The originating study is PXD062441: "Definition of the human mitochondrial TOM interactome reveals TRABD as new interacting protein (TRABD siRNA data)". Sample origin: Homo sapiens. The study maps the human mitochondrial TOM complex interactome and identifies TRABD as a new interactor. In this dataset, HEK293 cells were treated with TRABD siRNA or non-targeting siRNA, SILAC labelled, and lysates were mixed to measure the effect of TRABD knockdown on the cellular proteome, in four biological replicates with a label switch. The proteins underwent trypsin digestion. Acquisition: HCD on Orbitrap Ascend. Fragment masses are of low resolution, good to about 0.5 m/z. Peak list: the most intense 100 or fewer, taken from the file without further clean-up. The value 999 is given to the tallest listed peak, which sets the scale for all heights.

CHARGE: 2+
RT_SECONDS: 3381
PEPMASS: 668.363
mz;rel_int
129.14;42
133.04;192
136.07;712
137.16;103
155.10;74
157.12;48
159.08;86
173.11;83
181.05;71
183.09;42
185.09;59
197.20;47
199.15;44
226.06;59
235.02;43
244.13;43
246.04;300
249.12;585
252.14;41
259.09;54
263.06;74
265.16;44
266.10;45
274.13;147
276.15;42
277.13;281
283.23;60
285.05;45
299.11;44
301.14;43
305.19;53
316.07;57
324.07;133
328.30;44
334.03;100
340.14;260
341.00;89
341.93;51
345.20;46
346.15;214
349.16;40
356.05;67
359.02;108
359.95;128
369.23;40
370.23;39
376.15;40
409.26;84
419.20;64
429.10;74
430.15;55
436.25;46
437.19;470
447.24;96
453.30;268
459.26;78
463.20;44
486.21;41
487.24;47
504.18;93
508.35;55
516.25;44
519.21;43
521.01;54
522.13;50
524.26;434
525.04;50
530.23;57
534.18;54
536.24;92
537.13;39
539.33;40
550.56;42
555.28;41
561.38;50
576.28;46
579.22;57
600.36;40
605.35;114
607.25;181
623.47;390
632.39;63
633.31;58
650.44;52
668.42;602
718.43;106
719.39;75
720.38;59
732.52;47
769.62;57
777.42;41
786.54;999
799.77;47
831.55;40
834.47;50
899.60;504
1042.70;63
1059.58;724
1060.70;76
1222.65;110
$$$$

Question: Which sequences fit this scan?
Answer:
#1 LYC(cam)IYVAIGQK(+8) (0.99)

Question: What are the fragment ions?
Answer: 136.07 -> immonium Y, 155.10 -> y1, 249.12 -> a2, 259.09 -> b2-H2O, 265.16 -> y2-H2O, 277.13 -> b2, 283.23 -> y2, 340.14 -> y3, 409.26 -> a3, 419.20 -> b3-H2O, 436.25 -> y4-NH3, 437.19 -> b3, 453.30 -> y4, 524.26 -> y5, 605.35 -> y6-H2O, 623.47 -> y6, 786.54 -> y7, 899.60 -> y8, 1059.58 -> y9, 1060.70 -> y9 M+1, 1222.65 -> y10

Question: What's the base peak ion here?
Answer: The ion at m/z 786.54 is y7, corresponding to the last 7 residues (YVAIGQK), charge 1+.

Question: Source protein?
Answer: ATP synthase F(1) complex subunit alpha, mitochondrial (ATP5F1A, P25705), residues 242 to 252.

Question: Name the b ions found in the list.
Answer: b2 and b3.